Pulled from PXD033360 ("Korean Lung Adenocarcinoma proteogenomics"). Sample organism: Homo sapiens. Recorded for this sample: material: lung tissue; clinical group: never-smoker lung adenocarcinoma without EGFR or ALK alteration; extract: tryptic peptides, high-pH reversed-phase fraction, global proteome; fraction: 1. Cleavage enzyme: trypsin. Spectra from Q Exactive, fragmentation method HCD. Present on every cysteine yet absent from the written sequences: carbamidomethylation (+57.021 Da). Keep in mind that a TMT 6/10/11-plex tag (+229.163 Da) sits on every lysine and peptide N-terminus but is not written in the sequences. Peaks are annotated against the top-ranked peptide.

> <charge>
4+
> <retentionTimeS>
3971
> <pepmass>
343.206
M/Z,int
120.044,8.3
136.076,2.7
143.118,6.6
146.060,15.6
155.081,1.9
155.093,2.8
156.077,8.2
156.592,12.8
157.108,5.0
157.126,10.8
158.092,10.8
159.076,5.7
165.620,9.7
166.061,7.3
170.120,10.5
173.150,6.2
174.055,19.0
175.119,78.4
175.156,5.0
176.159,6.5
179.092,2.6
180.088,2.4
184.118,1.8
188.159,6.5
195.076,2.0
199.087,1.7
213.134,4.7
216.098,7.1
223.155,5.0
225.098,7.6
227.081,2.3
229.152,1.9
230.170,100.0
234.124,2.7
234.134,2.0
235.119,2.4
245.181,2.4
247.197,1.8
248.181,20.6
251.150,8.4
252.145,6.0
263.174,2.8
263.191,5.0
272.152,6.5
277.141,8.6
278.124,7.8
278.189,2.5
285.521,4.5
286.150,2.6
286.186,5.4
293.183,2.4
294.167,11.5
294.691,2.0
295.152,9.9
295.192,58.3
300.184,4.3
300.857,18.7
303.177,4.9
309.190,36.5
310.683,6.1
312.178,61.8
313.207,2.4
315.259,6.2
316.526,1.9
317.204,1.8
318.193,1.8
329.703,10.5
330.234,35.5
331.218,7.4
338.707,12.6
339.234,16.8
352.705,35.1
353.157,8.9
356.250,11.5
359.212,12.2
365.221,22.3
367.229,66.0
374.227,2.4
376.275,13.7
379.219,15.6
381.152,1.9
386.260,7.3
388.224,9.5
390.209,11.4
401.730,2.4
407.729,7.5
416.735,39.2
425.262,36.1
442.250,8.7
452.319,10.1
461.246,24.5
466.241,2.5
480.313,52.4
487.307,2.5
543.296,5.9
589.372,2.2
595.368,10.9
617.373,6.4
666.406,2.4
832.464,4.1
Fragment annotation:
y2++: 156.592
y1-H2O: 157.108
y1-NH3: 158.092
int(SA): 159.076
y1: 175.119
b1++: 184.118
y3++: 213.134
int(SAG): 216.098
int(LH-CO): 223.155
int(HS): 225.098
cleaved tag: 230.170
int(LH): 251.150
y2-H2O: 294.167
y2-NH3: 295.152
b3-H2O++: 300.184
b3++: 309.190
y2: 312.178
a1: 339.234
b4++: 352.705
int(HSAG): 353.157
b1: 367.229
b5-H2O++: 379.219
b5++: 388.224
b6-H2O++: 407.729
b6++: 416.735
y3: 425.262
a2: 452.319
b2: 480.313
a3: 589.372
y5: 595.368
b3: 617.373
y6: 666.406
b6: 832.464
Proposed peptide: HLHSAGIIHR
Est. probability: 99%
PTMs: only the fixed ones
Elemental formula: C58[13C]4H101N20[15N]O14
Explained intensity: 57%
Cleavages seen: 9 of 9
Neutral mass: 1368.795 Da